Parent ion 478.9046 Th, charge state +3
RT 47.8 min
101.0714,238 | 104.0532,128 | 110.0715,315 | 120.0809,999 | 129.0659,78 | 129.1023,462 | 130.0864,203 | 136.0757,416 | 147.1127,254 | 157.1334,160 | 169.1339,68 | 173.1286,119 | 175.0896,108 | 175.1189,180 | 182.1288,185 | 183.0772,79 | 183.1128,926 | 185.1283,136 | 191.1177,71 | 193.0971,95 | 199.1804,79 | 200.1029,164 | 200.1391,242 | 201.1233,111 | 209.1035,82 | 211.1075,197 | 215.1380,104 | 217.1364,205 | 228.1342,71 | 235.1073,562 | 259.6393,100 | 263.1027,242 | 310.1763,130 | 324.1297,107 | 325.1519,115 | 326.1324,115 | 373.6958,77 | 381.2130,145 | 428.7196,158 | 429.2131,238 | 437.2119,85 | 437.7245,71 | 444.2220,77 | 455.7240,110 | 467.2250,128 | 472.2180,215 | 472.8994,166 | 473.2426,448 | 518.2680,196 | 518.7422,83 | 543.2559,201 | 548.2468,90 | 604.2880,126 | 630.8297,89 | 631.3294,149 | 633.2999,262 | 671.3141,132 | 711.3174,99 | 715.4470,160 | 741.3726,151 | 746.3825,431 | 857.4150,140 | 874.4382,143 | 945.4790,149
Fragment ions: 120.08 [Imm-F]; 235.11 [int(AY)]; 129.10 [y1-H2O]; 473.24 [y8++]; 746.38 [y6]; 136.08 [Imm-Y]; 110.07 [Imm-H]; 633.30 [y5]; 147.11 [y1]; 263.10 [int(DF)]; 200.14 [a2]; 429.21 [y7-NH3++]; 101.07 [a1]; 472.22 [b4-H2O]; 130.09 [y1-NH3]; 543.26 [b5-H2O]; 211.11 [b2-NH3]; 518.27 [y4]; 472.90 [precursor-H2O+++]; 200.10 [int(AQ)]; 428.72 [y7-H2O++]; 945.48 [y8]; 381.21 [y3]; 874.44 [y7]; 857.42 [y7-NH3]; 671.31 [b6-H2O]; 310.18 [y2]; 604.29 [y10++]; 325.15 [b3-H2O]; 326.13 [b3-NH3]; 324.13 [int(DHA)]; 259.64 [y4++]; 437.21 [int(LDHA)]; 518.74 [b9-H2O++]; 209.10 [int(HA)]; 373.70 [y6++]; 228.13 [b2]; 437.72 [y7++]
Candidate: QVDFAQLDHAYK, probability 0.99
Modifications: none | Elemental formula: C65H95N17O20 | Calculated monoisotopic mass: 1433.6939 Da | Intensity explained: 69% | Bonds covered: 9 of 11 | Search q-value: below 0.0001 | Species: Paracoccus denitrificans | Precursor neutral mass: 1433.692 Da | Order not fixed by the main ion series: Q1-V2, D3-F4

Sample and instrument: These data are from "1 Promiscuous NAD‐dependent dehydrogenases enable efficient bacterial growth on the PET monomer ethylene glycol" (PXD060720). Material from Paracoccus denitrificans SD1 was analysed. Sample details: material: cells. The protease here was trypsin. Peptides were fragmented with HCD and the spectra were recorded on Orbitrap Exploris 480.